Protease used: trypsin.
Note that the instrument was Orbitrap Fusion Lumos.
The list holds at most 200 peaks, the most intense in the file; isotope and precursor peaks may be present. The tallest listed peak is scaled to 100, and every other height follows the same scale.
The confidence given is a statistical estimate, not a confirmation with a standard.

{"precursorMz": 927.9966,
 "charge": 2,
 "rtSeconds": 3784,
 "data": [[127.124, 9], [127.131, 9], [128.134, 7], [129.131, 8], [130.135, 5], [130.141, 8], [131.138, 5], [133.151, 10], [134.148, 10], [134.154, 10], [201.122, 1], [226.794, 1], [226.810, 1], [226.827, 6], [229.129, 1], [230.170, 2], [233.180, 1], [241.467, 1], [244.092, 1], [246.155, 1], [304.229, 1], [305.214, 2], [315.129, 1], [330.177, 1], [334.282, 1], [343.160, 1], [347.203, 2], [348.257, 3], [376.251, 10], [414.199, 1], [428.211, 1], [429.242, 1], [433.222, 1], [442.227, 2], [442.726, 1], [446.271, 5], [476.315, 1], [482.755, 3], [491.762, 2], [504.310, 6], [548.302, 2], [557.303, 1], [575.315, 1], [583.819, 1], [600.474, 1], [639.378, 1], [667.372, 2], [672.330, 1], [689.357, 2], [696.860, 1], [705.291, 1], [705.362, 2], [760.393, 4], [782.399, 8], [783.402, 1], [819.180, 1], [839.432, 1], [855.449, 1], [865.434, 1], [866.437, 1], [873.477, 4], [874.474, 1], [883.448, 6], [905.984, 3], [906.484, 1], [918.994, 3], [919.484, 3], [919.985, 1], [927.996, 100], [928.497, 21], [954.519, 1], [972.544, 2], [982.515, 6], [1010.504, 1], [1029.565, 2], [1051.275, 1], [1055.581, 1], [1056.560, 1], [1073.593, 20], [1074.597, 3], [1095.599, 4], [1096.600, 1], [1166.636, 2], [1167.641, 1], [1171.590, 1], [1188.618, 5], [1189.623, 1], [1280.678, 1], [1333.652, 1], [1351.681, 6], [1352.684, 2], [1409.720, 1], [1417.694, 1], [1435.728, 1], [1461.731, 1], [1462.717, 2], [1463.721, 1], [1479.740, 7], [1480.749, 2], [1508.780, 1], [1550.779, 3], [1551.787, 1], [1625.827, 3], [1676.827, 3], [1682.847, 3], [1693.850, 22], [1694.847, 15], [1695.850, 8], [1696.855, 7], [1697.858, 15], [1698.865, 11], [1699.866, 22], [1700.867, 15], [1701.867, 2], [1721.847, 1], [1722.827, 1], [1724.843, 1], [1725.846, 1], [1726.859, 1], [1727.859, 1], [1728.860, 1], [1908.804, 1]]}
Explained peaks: y2+ +AR (246.155), y3+ +T (347.203), y4+ +V (446.271), y5+ +E (575.315), y6+ +N (689.357), y7+ +A (760.393), y8+ +L (873.477), y9+ +V (972.544), y10+ +T (1073.593), y11+ +D (1188.618), y12+ +Y (1351.681), y13+ +Q (1479.740), b1+ +[TMTpro]-A (376.251), b2+ +Q (504.310), b3+ +Y (667.372), b4+ +D (782.399), b5+ +T (883.448), b6+ +V (982.515), b7+ +L (1095.599), b8+ +A (1166.636), b9+ +N (1280.678), b10+ +E (1409.720), b11+ +V (1508.780), y2-NH3+ (229.129), y3-NH3+ (330.177), y4-NH3+ (429.242), y5-H2O+ (557.303), y6-NH3+ (672.330), y10-H2O+ (1055.581), y10-NH3+ (1056.560), y11-NH3+ (1171.590), y13-H2O+ (1461.731), y13-NH3+ (1462.717), b5-H2O+ (865.434), a1+ (348.257), a2+ (476.315), a3+ (639.378), a5+ (855.449), a6+ (954.519), precursor-H2O++ (918.994), precursor-NH3++ (919.484), precursor++ (927.996), internal-TV (201.122), internal-NE (244.092), internal-ANE (315.129), internal-NEV (343.160), internal-ANEV (414.199), internal-LANE (428.211), whole tag (305.214), tag reporter (127.124), tag reporter (127.131), tag reporter (128.134), tag reporter (129.131), tag reporter (130.135), tag reporter (130.141), tag reporter (131.138), tag reporter (133.151), tag reporter (134.148), tag reporter (134.154), b4+ 13C (783.402), b5-H2O+ 13C (866.437), y8+ 13C (874.474), precursor-NH3++ 13C (919.985), precursor++ 13C (928.497), y10+ 13C (1074.597), b7+ 13C (1096.600), b8+ 13C (1167.641), y11+ 13C (1189.623), y12+ 13C (1352.684), y13-NH3+ 13C (1463.721), y13+ 13C (1480.749)
Sequence: [TMTpro]-AQYDTVLANEVTAR [0.99]
Modified residues: a TMTpro tag on the N-terminus
Chemical formula: C74[13C]7H132N20[15N]2O27
Monoisotopic mass: 1853.9808 Da
Intensity explained: 67%
Bonds covered: 12 of 13
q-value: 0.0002
Stretches of unproven order: A13-R14